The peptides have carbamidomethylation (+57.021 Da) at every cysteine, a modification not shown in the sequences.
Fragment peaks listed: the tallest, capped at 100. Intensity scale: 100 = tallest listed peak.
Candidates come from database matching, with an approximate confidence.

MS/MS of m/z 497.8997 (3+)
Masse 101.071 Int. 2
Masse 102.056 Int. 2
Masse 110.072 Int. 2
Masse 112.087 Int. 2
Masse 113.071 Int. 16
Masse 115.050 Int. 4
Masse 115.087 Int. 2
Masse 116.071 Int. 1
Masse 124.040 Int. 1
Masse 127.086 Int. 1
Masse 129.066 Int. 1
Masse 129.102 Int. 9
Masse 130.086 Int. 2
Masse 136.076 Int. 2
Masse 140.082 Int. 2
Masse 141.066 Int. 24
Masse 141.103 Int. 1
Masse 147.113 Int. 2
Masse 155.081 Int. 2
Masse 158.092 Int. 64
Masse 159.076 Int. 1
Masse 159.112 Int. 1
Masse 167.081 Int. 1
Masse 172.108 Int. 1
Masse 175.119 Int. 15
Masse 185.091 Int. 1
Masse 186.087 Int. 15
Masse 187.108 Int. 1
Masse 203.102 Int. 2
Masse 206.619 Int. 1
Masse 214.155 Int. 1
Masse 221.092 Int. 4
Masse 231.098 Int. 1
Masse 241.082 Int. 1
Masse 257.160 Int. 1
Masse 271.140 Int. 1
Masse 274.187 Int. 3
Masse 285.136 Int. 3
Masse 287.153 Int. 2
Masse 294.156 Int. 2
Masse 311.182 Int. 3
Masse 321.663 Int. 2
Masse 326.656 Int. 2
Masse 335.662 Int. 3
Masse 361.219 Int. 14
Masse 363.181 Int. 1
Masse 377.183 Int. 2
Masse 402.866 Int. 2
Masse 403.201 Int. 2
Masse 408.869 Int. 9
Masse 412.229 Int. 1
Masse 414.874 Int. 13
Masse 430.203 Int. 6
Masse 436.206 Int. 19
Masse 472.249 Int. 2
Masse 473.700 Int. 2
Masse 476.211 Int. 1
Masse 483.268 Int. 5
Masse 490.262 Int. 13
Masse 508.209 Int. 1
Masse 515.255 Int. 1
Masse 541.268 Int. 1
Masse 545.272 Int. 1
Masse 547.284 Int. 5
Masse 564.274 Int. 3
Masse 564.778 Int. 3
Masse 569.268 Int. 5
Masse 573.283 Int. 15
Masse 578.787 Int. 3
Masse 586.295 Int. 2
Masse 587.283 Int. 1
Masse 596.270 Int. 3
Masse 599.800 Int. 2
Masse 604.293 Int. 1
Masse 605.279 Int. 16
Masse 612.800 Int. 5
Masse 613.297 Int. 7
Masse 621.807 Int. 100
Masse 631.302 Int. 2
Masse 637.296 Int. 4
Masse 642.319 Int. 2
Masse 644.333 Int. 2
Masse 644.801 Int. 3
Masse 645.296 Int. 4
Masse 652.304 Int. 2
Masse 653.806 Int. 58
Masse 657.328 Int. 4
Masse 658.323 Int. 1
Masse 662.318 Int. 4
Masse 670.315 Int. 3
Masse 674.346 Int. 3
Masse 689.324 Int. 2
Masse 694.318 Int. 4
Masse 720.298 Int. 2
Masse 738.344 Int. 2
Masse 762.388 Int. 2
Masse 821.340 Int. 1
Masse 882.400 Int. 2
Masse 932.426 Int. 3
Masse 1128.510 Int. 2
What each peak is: 175.119 y1 +R | 274.187 y2 +V | 361.219 y3 +S | 490.262 y4 +E | 637.296 y5 +M(+15.99) | 738.344 y6 +T | 605.279 y10++ | 653.806 y11++ +P | 436.206 y11+++ | 689.324 y12++ +A | 186.087 b2 +NA | 257.160 y2-NH3 | 172.108 y3-H2O++ | 472.249 y4-H2O | 674.346 y6-CH4SO | 932.426 y8-CH4SO | 573.283 y10-CH4SO++ | 596.270 y10-H2O++ | 621.807 y11-CH4SO++ | 644.801 y11-H2O++ | 645.296 y11-NH3++ | 657.328 y12-CH4SO++ | 158.092 a2 | 311.182 internal PGR | 569.268 internal PGREE | 670.315 internal PGREET | 102.056 imm(E) | 112.087 imm(R-NH3)
Rank 1: NAPGREETM(+15.99)ESVR
Conf.: near certain, 99%
Molecular formula: C58H98N20O24S
Theoretical neutral mass: 1490.6784 Da
Mass error: -0.7 ppm
Protein: Uncharacterized protein (D9Q98_005143, A0A9D4TNQ8)
Position in protein: 98-110
Residues whose order the peaks leave open: G4-E7

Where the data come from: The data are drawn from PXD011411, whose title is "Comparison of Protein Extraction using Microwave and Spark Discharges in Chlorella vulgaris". Material from Chlorella vulgaris was analysed. Sample conditions: material: whole cells; treatment: spark discharge; extract: pellet; time: directly processed. The enzyme used for digestion was trypsin. Instrument and fragmentation method: Q Exactive, HCD.